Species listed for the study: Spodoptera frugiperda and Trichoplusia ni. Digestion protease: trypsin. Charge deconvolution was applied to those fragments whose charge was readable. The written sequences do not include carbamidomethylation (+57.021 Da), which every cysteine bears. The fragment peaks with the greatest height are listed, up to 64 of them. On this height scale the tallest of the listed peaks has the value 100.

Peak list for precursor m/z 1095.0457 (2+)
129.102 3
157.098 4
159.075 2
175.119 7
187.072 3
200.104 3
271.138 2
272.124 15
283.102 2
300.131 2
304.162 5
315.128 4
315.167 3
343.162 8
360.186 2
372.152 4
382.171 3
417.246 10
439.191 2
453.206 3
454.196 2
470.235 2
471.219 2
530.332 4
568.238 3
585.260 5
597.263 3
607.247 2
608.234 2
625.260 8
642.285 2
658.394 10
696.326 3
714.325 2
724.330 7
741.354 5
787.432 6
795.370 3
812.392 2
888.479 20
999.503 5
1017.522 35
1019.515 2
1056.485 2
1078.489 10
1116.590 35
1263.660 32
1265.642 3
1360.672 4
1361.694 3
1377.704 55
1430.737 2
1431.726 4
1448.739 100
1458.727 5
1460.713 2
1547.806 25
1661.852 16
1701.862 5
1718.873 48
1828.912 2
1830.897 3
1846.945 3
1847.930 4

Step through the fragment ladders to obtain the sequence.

With m/z 1095.0457 and charge 2+, the precursor has a neutral mass of 2188.077 Da.

y ladder, starting at 19.018 for water plus a proton, read from the C-terminus:
y1 175.119: +156.101 = R
y2 304.162: +129.043 = E
y3 417.246: +113.084 = L/I
y4 530.332: +113.086 = L/I
y5 658.394: +128.062 = Q
y6 787.432: +129.038 = E
y7 888.479: +101.047 = T
y8 1017.522: +129.043 = E
y9 1116.590: +99.068 = V
y10 1263.660: +147.070 = F
y11 1377.704: +114.044 = N
y12 1448.739: +71.035 = A
y13 1547.806: +99.067 = V
y14 1661.852: +114.046 = N
y15 1718.873: +57.021 = G
y16 1846.945: +128.072 = Q
Gap between the last y ion and the whole peptide (MH+): 342.14 = a stretch of undetermined residues

The b series goes from the N-terminus, and its starting value is a proton (1.007):
b ion 157.098: +156.091 = a gap that could be R, or G + V
b ion 272.124: +115.026 = D
b ion 343.162: +71.038 = A
b ion 471.219: +128.057 = Q
b ion 642.285: +171.066 = a gap that could be G + N
b ion 741.354: +99.069 = V
b ion 812.392: +71.038 = A

Sequence with mass gaps: [gap 156.091]DAQGNVANFVETEQLLER. Mass does not tell L from I, so L stands for either.

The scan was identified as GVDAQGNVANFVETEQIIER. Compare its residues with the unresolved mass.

The gap of 156.091 is GV, calculated 156.090.
The whole peptide comes to 2188.076 Da, against 2188.077 measured.

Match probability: 99%
Interpreted peaks:
129.10 → a2
157.10 → b2
159.08 → internal-DA-CO
175.12 → y1
187.07 → internal-DA
200.10 → internal-AQ
271.14 → internal-GNV
272.12 → b3
300.13 → internal-QGN
304.16 → y2
315.13 → internal-DAQ
315.17 → a4
343.16 → b4
372.15 → internal-DAQG
417.25 → y3
453.21 → b5-H2O
454.20 → b5-NH3
471.22 → b5
530.33 → y4
625.26 → b7-NH3
642.29 → b7
658.39 → y5
724.33 → b8-NH3
741.35 → b8
787.43 → y6
795.37 → b9-NH3
812.39 → b9
888.48 → y7
999.50 → y8-H2O
1017.52 → y8
1056.49 → b11-NH3
1116.59 → y9
1263.66 → y10
1360.67 → y11-NH3
1377.70 → y11
1430.74 → y12-H2O
1431.73 → y12-NH3
1448.74 → y12
1547.81 → y13
1661.85 → y14
1718.87 → y15
1828.91 → y16-H2O
1846.95 → y16